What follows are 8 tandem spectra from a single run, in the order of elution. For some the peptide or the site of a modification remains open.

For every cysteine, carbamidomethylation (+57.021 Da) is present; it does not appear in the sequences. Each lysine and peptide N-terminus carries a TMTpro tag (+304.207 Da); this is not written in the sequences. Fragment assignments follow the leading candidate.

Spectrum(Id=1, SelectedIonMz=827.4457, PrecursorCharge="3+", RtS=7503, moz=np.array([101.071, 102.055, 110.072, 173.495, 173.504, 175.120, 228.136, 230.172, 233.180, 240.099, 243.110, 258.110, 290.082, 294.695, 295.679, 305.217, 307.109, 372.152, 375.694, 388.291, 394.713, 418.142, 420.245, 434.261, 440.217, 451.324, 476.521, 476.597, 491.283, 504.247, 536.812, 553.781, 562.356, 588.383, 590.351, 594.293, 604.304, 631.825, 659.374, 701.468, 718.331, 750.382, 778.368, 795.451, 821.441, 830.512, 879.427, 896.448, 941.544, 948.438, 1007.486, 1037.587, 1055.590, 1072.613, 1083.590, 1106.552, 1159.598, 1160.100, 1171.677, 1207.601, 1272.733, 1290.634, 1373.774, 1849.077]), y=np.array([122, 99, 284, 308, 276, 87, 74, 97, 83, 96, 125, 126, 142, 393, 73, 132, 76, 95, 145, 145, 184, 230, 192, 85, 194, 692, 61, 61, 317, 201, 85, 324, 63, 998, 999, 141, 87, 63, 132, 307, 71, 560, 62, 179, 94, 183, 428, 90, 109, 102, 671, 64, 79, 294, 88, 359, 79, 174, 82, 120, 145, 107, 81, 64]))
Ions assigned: 451.324: y1 +K | 588.383: y2 +H | 294.695: y2^2 | 701.468: y3 +I | 830.512: y4 +E | 1072.613: y6 +NQ | 536.812: y6^2 | 1171.677: y7 +V | 1272.733: y8 +T | 1373.774: y9 +T | 420.245: b1 +D | 491.283: b2 +A | 590.351: b3 +V | 750.382: b4 +C | 879.427: b5 +E | 1007.486: b6 +Q | 1106.552: b7 +V | 1207.601: b8 +T | 941.544: y5-NH3 | 1055.590: y6-NH3 | 1290.634: b9-H2O | 562.356: a3 | 821.441: p-NH3^3 | 228.136: int(QV) | 240.099: int(EQ-H2O) | 243.110: int(NQ) | 258.110: int(EQ) | 290.082: int(CE) | 372.152: int(NQE) | 418.142: int(CEQ) | 101.071: Q immonium | 102.055: E immonium | 110.072: H immonium | 305.217: tag ion
Best match: DAVCEQVTTVNQEIHK selected as M+1 (high, 99%)
Backbone bonds with an ion: 14 of 15 | Protein's organism: Mus musculus

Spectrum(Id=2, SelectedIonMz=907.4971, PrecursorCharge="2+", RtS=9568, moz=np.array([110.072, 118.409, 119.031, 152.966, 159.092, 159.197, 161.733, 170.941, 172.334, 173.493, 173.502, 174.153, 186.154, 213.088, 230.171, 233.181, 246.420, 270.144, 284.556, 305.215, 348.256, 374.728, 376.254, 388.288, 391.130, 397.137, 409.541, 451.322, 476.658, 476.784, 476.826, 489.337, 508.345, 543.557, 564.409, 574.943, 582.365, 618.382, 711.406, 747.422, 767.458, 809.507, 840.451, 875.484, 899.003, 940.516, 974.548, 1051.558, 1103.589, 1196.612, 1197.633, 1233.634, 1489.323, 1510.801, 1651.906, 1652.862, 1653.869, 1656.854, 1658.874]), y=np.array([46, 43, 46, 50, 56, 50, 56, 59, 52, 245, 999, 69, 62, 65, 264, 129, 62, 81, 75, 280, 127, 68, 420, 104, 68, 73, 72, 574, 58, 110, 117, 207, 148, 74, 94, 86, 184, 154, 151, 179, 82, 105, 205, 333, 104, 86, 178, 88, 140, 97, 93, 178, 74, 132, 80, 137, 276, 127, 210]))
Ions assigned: 451.322: y1 +K | 582.365: y2 +M | 711.406: y3 +E | 840.451: y4 +E | 1196.612: y7 +Q(+0.98)QV | 376.254: b1 +A | 489.337: b2 +L | 618.382: b3 +E | 747.422: b4 +Q(+0.98) | 875.484: b5 +Q | 974.548: b6 +V | 1103.589: b7 +E | 348.256: a1 | 305.215: tag ion
Best match: ALEQ(+0.98)QVEEMK (high, 98%)
Backbone bonds with an ion: 9 of 9 | Protein's organism: Mus musculus

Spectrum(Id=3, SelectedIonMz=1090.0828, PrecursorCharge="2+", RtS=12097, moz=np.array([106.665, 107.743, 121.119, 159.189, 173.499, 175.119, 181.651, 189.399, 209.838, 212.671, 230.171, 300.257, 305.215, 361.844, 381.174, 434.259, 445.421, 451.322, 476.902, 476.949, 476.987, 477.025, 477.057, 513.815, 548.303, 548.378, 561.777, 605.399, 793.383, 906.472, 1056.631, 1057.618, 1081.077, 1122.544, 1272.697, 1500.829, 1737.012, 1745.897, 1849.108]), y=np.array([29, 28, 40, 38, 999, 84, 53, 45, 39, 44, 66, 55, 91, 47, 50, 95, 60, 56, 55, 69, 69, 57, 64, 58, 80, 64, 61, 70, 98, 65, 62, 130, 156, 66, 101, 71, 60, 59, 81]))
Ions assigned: 175.119: y1 +R | 1056.631: y10 | 1272.697: y12 +SE | 434.259: b1 +E | 548.303: b2 +N | 793.383: b4 +MN | 906.472: b5 +L | 1122.544: b7 +SE | 1081.077: p-NH3^2 | 305.215: tag ion
Best match: ENMNLSEAQVQALALSR selected as M+1 (fairly high, 90%)
Backbone bonds with an ion: 6 of 16 | Protein's organism: Mus musculus

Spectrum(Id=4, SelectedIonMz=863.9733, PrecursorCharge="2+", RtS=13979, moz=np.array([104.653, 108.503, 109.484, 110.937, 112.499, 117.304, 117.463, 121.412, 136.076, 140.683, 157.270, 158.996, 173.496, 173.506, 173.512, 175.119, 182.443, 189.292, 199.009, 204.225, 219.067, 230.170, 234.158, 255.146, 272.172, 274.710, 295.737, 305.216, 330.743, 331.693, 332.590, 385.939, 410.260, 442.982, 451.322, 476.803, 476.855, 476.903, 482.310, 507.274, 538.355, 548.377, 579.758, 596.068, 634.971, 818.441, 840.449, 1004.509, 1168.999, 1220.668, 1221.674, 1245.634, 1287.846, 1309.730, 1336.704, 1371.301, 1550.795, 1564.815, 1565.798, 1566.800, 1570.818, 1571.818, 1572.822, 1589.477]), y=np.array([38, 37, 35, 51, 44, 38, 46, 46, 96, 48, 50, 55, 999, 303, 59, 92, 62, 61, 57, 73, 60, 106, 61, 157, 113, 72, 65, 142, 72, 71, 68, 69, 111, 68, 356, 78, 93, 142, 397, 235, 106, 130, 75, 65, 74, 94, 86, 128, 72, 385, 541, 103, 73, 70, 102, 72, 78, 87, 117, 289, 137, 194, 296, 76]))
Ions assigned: 175.119: y1 +R | 272.172: y2 +P | 482.310: y4 +PL | 1220.668: y10 | 507.274: b2 +SN(+0.98) | 840.449: b5 +SFV | 1245.634: b8 +YLE | 255.146: y2-NH3 | 136.076: Y immonium | 305.216: tag ion | 1221.674: y10 isotope
Best match: SN(+0.98)SFVYLEPLPR (low, 60%); other (low, 40%)

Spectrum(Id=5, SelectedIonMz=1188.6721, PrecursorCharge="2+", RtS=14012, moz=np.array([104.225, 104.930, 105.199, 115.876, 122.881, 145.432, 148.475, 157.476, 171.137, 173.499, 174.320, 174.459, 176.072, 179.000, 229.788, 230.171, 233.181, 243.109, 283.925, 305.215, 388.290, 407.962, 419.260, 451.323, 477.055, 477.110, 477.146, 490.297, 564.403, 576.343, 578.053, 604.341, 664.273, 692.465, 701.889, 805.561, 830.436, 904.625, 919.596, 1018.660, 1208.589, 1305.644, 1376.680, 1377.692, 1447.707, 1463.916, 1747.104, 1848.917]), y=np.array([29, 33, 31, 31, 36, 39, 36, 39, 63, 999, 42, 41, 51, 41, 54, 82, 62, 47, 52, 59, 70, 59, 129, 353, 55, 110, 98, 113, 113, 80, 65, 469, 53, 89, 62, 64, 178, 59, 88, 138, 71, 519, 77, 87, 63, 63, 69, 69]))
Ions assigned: 451.323: y1 +K | 564.403: y2 +I | 692.465: y3 +Q | 919.596: y5 +NL | 1018.660: y6 +V | 419.260: b1 +N | 490.297: b2 +A | 604.341: b3 +N | 830.436: b5 +PE | 576.343: a3 | 305.215: tag ion
Best match: NANPEWNQVVNLQIK selected as M+1 (high, 98%)
Backbone bonds with an ion: 9 of 14 | Protein's organism: Mus musculus

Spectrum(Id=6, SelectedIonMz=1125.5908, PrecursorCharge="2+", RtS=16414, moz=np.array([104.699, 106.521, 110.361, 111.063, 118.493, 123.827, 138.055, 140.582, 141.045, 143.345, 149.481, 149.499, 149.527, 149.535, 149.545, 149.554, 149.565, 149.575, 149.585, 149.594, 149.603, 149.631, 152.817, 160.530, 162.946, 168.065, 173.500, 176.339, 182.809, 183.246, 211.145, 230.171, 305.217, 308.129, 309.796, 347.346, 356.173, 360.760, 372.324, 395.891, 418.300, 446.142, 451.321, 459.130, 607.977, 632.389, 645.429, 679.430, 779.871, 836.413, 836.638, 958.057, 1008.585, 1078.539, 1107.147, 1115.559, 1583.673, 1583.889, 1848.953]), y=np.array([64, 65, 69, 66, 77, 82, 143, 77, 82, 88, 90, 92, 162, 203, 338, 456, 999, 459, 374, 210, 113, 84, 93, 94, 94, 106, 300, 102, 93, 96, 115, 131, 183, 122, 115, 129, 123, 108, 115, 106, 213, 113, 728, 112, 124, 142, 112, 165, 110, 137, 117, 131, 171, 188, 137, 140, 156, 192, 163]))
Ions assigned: 451.321: y1 +K | 679.430: y3 +LD | 1008.585: y6 +SEL | 418.300: b1 +L | 836.413: b4 +CEE | 1078.539: b6 +LE | 305.217: tag ion
Best match: LCEELEYSELLDK selected as M+1 (fairly high, 90%)
Backbone bonds with an ion: 6 of 12

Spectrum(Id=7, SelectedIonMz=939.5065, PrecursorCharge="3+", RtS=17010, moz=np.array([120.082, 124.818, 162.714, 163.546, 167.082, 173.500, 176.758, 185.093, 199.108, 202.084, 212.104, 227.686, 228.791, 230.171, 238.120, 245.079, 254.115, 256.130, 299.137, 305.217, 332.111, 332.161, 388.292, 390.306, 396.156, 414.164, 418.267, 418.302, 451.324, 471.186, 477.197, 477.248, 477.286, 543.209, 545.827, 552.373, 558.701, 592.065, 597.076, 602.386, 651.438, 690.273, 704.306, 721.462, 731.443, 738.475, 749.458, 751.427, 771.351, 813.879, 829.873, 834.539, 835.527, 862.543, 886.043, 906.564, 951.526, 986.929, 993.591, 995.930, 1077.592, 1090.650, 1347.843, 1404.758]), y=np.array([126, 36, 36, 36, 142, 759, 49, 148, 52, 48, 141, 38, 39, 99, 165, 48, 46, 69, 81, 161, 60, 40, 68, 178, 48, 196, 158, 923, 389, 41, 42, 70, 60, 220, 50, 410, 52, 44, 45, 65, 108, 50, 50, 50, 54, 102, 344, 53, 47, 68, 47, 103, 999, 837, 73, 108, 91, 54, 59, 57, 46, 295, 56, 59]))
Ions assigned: 451.324: y1 +K | 552.373: y2 +T | 651.438: y3 +V | 738.475: y4 +S | 835.527: y5 +P | 418.267: y5^2 | 906.564: y6 +A | 993.591: y7 +S | 1090.650: y8 +P | 545.827: y8^2 | 418.302: b1 +I | 602.386: b3 +PS | 749.458: b4 +F | 862.543: b5 +L | 1404.758: b10 | 731.443: b4-H2O | 390.306: a1 | 721.462: a4 | 167.082: int(PS-H2O) | 185.093: int(PS) | 202.084: int(NS) | 212.104: int(PN) | 238.120: int(PSA-H2O) | 245.079: int(DE) | 256.130: int(PSA) | 299.137: int(PNS) | 332.111: int(SDE) | 332.161: int(PSF) | 414.164: int(PNSD) | 543.209: int(PNSDE) | 120.082: F immonium | 305.217: tag ion
Best match: IPSFLPNSDEFSSPSAPSVTK selected as M+1 (high, 98%)
Backbone bonds with an ion: 13 of 20 | Protein's organism: Mus musculus

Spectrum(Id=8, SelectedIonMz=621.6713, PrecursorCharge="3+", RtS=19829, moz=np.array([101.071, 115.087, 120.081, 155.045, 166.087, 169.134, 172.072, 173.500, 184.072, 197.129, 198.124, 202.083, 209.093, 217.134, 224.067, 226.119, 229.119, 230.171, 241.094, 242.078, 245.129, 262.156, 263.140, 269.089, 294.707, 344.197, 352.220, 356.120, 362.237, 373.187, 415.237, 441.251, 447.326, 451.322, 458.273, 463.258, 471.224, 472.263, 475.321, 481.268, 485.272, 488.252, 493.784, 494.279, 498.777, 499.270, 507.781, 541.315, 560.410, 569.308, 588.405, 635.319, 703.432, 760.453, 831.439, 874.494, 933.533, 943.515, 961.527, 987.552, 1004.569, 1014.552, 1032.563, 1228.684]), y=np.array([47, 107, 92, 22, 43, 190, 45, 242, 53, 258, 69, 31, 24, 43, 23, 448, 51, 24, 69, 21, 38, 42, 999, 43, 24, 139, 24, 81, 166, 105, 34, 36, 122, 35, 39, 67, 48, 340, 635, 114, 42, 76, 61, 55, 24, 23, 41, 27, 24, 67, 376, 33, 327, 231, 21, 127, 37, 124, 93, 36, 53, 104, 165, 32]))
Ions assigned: 166.087: y1 +F | 263.140: y2 +P | 488.252: y4 +PQ | 635.319: y5 +F | 831.439: y7 +PV | 362.237: b1 +G | 475.321: b2 +I | 588.405: b3 +L | 703.432: b4 +D | 760.453: b5 +G | 874.494: b6 +N | 961.527: b7 +S | 1032.563: b8 +A | 1228.684: b10 +PV | 245.129: y2-H2O | 373.187: y3-H2O | 471.224: y4-NH3 | 943.515: b7-H2O | 1014.552: b8-H2O | 447.326: a2 | 560.410: a3 | 933.533: a7 | 1004.569: a8 | 169.134: int(PV-CO) | 172.072: int(GN) | 184.072: int(NS-H2O) | 197.129: int(PV) | 198.124: int(PQ-CO) | 202.083: int(NS) | 226.119: int(PQ) | 229.119: int(LD) | 344.197: int(PVF) | 415.237: int(APVF) | 441.251: int(PVFP) | 569.308: int(PVFPQ) | 101.071: Q immonium | 120.081: F immonium
Best match: GILDGNSAPVFPQPF (high, 99%)
Backbone bonds with an ion: 12 of 14 | Protein's organism: Mus musculus

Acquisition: The specimen is from Mus musculus. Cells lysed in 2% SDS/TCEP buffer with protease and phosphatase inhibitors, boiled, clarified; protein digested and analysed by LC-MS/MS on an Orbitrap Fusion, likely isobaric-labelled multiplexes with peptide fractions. Proteins were subjected to digestion with trypsin. Fragmentation by HCD; spectra measured on Orbitrap Fusion.